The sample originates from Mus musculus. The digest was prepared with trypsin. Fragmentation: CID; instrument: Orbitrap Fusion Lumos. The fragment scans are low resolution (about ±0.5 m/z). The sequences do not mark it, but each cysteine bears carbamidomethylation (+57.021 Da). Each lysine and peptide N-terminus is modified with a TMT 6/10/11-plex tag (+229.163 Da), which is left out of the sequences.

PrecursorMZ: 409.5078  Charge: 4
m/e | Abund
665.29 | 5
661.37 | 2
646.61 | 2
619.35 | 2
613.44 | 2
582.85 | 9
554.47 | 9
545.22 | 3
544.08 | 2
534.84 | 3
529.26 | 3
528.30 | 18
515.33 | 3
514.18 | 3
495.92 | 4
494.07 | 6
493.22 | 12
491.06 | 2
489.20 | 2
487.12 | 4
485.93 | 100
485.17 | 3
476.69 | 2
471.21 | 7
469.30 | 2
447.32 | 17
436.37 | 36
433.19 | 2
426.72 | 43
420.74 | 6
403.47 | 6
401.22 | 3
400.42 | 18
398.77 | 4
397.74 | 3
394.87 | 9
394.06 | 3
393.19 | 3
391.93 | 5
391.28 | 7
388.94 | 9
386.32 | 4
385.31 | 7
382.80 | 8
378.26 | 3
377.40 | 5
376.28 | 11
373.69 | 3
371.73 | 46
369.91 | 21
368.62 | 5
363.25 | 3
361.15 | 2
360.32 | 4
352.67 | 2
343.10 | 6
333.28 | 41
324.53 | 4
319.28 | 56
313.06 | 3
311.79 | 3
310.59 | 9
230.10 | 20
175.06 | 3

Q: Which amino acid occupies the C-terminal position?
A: The residue is lysine (K).

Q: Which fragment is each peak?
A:
b4 2+	333.28
y7 3+	369.91
y4 2+	371.73
y1	376.28
b5 2+	382.80
y8 3+	388.94
y5 2+	436.37
b6 2+	447.32
b2	471.21
y6 2+	485.93
b3	528.30
b3 isotope	529.26
y7 2+	554.47
y8 2+	582.85
b4	665.29

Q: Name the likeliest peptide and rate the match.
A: LQGHVEPLRK [99%]